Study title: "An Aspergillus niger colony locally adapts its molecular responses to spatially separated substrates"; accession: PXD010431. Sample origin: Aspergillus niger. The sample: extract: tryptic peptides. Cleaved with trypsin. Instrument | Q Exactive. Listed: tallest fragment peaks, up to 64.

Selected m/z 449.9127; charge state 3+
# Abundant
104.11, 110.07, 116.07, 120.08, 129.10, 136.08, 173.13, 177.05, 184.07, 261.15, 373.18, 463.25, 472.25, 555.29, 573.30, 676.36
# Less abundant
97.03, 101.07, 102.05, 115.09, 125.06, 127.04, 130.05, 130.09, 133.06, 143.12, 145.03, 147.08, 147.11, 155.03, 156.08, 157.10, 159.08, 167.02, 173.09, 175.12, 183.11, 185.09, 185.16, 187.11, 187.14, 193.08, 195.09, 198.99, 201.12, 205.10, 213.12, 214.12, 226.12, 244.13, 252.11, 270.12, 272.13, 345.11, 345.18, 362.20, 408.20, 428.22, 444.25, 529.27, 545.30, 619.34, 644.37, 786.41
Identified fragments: 147.11 (y1), 261.15 (y2), 362.20 (y3), 463.25 (y4), 619.34 (y6), 676.36 (y7), 272.13 (b2), 373.18 (b3), 472.25 (b4), 573.30 (b5), 786.41 (b8), 129.10 (y1-H2O), 130.09 (y1-NH3), 244.13 (y2-NH3), 173.09 (y3-NH3^2), 555.29 (b5-H2O), 444.25 (a4), 545.30 (a5), 214.12 (VGG internal)
Putative peptide: RDTVTVGGVTTNK
How sure: 0.99
Other possibilities: none
Monoisotopic mass: 1346.7154 Da
Mass error: +0.7 ppm
Bond coverage: 11 of 12
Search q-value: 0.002